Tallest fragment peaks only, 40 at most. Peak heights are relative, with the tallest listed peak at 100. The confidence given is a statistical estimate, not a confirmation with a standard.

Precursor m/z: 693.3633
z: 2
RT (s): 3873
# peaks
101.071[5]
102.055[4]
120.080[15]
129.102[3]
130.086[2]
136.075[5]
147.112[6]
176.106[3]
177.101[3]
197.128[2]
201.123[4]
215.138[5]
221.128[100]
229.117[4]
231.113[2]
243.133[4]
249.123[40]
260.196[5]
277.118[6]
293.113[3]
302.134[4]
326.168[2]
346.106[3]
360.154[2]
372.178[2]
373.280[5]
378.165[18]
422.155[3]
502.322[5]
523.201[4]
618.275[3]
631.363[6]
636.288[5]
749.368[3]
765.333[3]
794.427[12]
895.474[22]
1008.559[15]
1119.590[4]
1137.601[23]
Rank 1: TFELTYEELLK, secure
Calculated monoisotopic mass: 1384.7126 Da; Precursor error: -0.4 ppm; Explained intensity: 88%; Source protein: Inter-alpha-trypsin inhibitor heavy chain H3 (ITIH3, Q06033); Position in protein: 151-161; Taxon: Homo sapiens; Neutral mass: 1384.712 Da; Order taken from the database: T1-F2
Ion assignments: 102.055: immonium E, 120.080: immonium F, 129.102: y_1-H2O, 130.086: y_1-NH3, 136.075: immonium Y, 147.112: y_1, 197.128: int(LT-H2O), 215.138: int(LT), 221.128: a_2, 231.113: b_2-H2O, 243.133: int(EL), 249.123: b_2, 260.196: y_2, 277.118: int(FE), 293.113: int(YE), 360.154: b_3-H2O, 372.178: int(EEL), 373.280: y_3, 378.165: b_3, 422.155: int(YEE), 502.322: y_4, 523.201: int(TYEE), 631.363: y_5, 794.427: y_6, 895.474: y_7, 1008.559: y_8, 1119.590: y_9-H2O, 1137.601: y_9

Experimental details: This one is from Homo sapiens. Conditions of this sample: strain: HCA2-hTert; material: primary fibroblasts; genotype: ATG5 knockout; treatment: heavy SILAC labeling (13C6 Arg, 13C6 Lys); time: 4 days of labeling; medium: SILAC MEM with 15% dialyzed FBS; setting: confluent quiescent culture; fraction: 3. Peptides were fragmented with HCD.